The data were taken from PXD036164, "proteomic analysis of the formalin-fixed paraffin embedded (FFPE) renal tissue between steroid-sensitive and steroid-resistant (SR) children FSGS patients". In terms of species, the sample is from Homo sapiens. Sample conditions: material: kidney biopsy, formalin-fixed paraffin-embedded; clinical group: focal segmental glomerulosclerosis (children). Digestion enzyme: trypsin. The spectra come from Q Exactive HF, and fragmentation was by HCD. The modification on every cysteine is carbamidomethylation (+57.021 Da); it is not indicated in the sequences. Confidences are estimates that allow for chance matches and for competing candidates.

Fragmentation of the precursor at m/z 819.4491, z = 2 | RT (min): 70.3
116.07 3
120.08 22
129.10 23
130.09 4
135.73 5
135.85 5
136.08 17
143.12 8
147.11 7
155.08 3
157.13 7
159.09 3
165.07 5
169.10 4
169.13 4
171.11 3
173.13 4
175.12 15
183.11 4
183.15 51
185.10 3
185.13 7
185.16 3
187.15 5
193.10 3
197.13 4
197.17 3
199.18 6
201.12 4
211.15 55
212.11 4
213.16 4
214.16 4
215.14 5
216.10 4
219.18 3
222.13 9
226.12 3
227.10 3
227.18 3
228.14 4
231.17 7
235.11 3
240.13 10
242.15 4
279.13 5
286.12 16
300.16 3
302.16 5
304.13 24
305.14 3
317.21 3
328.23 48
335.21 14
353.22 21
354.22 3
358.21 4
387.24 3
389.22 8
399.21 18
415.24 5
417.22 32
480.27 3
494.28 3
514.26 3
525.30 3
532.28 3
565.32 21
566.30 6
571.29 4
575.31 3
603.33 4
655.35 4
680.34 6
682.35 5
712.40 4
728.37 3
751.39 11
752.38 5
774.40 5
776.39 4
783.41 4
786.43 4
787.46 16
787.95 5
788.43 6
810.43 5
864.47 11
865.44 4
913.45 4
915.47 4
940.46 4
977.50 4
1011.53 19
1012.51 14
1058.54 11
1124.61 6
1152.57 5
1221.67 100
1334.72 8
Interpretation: M(+15.99)K(+27.99)LPIFIADAFTAR
Match confidence: 50%
Alternatives: (+27.99)-M(+15.99)KLPIFIADAFTAR, 40%
Positional isomers that this scan does not fully resolve.
Protein match: Phenazine biosynthesis-like domain-containing protein (PBLD, P30039); Location: 1-14; Protein's organism: Homo sapiens
Assignments (top candidate): 175.12: y1, 494.28: y4, 565.32: y5, 680.34: y6, 751.39: y7, 864.47: y8, 1011.53: y9, 1124.61: y10, 1221.67: y11, 304.13: b2, 417.22: b3, 514.26: b4, 240.13: b2-CH4SO, 286.12: b2-H2O, 353.22: b3-CH4SO, 399.21: b3-H2O, 389.22: a3, 810.43: precursor-H2O^2, 300.16: internal-IAD, 358.21: internal-PIF, 120.08: imm. F